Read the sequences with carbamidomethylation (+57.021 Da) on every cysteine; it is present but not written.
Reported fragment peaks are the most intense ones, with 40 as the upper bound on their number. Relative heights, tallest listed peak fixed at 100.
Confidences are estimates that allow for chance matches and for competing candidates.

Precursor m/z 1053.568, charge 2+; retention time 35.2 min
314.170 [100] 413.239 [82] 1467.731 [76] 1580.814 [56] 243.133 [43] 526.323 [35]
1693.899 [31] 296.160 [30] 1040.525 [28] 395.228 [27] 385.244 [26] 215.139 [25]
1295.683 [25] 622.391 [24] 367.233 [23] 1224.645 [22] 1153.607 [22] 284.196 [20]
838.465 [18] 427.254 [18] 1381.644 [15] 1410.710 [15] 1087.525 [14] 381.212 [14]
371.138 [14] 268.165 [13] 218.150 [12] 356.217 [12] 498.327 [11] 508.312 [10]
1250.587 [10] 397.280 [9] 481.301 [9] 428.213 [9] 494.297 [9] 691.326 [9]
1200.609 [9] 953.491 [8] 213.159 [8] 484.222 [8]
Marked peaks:
| m/z | ion |
|---|---|
| 218.150 | y2 +AK |
| 381.212 | y3 +Y |
| 494.297 | y4 +L |
| 622.391 | y5 +K |
| 838.465 | y7 +TD |
| 953.491 | y8 +D |
| 1040.525 | y9 +S |
| 1153.607 | y10 +L |
| 1224.645 | y11 +A |
| 1295.683 | y12 +A |
| 1410.710 | y13 +D |
| 1467.731 | y14 +G |
| 1580.814 | y15 +L |
| 1693.899 | y16 +I |
| 243.133 | b2 +EL |
| 314.170 | b3 +A |
| 413.239 | b4 +V |
| 526.323 | b5 +I |
| 296.160 | b3-H2O |
| 395.228 | b4-H2O |
| 508.312 | b5-H2O |
| 215.139 | a2 |
| 385.244 | a4 |
| 498.327 | a5 |
| 213.159 | int. VI |
| 284.196 | int. LAV |
| 397.280 | int. LAVI |
Proposed peptide: ELAVILGDAALSDTDKLYAK
Match confidence: almost certain
Alternatives: none
Theoretical neutral mass: 2105.1256 Da
Matched intensity: 83%
Bond coverage: 16 of 19
Organism: Acetivibrio thermocellus
Precursor neutral mass: 2105.121 Da
Order taken from the database: E1-L2, T14-D15, A19-K20

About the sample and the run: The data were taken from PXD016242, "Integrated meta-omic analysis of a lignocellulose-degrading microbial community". Recorded for this sample: organism: SEM1b microbial consortium (Ruminiclostridium thermocellum, Coprothermobacter proteolyticus, Methanothermobacter thermautotrophicus and others); material: cells from culture; medium: spruce cellulose medium; time: 18 h. Protein cleavage by trypsin. The mass spectrometer used was Q Exactive, with HCD as the fragmentation method.